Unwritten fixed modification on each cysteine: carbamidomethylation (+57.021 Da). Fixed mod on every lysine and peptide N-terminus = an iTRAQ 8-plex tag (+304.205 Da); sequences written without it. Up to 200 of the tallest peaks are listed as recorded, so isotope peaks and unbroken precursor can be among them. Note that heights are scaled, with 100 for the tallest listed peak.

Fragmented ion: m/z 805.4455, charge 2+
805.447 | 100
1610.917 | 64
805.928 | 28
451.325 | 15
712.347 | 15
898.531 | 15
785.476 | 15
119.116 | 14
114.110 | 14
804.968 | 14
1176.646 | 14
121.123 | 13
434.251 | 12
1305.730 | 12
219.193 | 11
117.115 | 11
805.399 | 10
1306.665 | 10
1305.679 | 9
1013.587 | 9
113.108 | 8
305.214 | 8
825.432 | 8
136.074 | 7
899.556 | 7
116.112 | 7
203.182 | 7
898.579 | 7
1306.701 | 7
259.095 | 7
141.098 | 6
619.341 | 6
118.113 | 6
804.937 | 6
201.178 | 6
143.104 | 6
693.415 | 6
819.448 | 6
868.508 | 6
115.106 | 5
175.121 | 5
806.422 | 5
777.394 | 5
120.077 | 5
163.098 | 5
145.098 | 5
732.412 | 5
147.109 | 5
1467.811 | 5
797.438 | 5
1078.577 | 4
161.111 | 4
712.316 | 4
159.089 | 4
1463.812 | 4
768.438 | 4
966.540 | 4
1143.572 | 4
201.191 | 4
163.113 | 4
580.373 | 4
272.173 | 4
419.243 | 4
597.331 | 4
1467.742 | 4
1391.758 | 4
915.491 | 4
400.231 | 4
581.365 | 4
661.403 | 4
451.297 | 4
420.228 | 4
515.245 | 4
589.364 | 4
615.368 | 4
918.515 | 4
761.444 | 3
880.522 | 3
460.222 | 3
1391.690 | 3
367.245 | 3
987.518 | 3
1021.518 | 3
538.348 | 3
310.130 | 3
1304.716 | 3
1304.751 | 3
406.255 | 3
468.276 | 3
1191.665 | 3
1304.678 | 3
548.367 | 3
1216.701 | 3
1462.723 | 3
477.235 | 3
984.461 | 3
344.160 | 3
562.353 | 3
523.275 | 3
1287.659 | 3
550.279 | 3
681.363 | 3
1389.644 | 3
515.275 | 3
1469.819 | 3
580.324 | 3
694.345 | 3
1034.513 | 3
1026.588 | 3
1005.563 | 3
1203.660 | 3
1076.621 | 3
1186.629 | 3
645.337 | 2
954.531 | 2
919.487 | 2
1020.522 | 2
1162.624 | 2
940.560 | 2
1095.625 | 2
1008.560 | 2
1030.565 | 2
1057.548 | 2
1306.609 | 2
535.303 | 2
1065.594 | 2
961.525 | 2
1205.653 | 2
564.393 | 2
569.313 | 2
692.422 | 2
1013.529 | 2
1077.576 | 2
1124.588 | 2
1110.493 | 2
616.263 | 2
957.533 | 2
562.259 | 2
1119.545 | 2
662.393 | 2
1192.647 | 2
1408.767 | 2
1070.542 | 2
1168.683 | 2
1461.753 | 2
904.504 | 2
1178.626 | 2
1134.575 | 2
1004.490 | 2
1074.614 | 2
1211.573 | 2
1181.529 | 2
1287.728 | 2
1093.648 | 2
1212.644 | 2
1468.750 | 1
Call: EYDLPVGIFPR - confident, 99%
Modifications: only the fixed ones; Error: -3.4 ppm; Cleavages seen: 8 of 10; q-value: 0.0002; Measured neutral mass: 1608.876 Da; Residues the ladder does not order: P5-G7
Ion assignments:
- 175.121: y(1)+
- 272.173: y(2)+
- 419.243: y(3)+
- 785.476: y(7)+
- 1013.587: y(9)+
- 1176.646: y(10)+
- 434.251: b(1)+
- 597.331: b(2)+
- 712.347: b(3)+
- 825.432: b(4)+
- 1078.577: b(7)+
- 1191.665: b(8)+
- 768.438: y(7)-NH3+
- 580.324: y(10)-NH3++
- 694.345: b(3)-H2O+
- 406.255: a(1)+
- 797.438: a(4)+
- 805.447: prec++
- 136.074: imm. Y
- 305.214: tag ion
- 113.108: reporter
- 114.110: reporter
- 115.106: reporter
- 116.112: reporter
- 117.115: reporter
- 118.113: reporter
- 119.116: reporter

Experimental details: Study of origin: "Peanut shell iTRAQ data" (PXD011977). The sample analysed here came from Arachis hypogaea. Conditions of this sample: run type: fraction series; material: shell; extract: high-pH reversed-phase peptide fraction; itraq channels: mixed treatment conditions. The protease used was trypsin. For these measurements the instrument was TripleTOF 5600.